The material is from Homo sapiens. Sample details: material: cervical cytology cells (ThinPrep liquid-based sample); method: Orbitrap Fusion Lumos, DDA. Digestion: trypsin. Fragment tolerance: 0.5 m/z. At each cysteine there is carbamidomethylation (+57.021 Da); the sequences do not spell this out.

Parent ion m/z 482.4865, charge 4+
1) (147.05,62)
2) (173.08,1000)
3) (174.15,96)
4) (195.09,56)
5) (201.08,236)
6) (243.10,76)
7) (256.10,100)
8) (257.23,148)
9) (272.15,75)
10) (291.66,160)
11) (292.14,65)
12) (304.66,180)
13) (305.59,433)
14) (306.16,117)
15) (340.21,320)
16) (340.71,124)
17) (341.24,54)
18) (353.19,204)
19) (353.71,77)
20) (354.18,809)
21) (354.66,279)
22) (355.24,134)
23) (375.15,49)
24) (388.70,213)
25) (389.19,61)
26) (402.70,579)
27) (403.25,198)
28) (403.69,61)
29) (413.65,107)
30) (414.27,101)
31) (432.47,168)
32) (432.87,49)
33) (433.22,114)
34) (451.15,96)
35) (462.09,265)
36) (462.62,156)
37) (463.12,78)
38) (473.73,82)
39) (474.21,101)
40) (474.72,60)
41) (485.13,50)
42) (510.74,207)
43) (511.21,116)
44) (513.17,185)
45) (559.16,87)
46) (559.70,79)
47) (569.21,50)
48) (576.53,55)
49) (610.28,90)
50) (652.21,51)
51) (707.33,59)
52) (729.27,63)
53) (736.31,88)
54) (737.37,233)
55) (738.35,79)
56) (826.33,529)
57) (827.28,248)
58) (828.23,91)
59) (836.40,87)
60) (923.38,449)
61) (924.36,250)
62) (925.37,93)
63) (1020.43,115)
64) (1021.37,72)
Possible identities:
- TVPCRVPPPPPCCHPR | 99%
Molecular formula: C82H131N27O21S3 | Monoisotopic mass: 1925.9175 Da | Explained intensity: 33% | Backbone bonds with an ion: 8 of 15 | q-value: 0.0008 | Measured neutral mass: 1925.917 Da | Peptide ends: one end was not made by the enzyme | Order not fixed by the main ion series: T1-V2, P3-P7, C13-H14, P15-R16
Peak annotations: [(173.08, "a2"), (201.08, "b2"), (272.15, "y2"), (413.65, "y6^2+"), (510.74, "y8^2+"), (559.16, "y9^2+"), (569.21, "y4"), (576.53, "y14^3+"), (729.27, "y5"), (826.33, "y6"), (827.28, "y6 isotope"), (923.38, "y7"), (924.36, "y7 isotope"), (1020.43, "y8"), (1021.37, "y8 isotope")]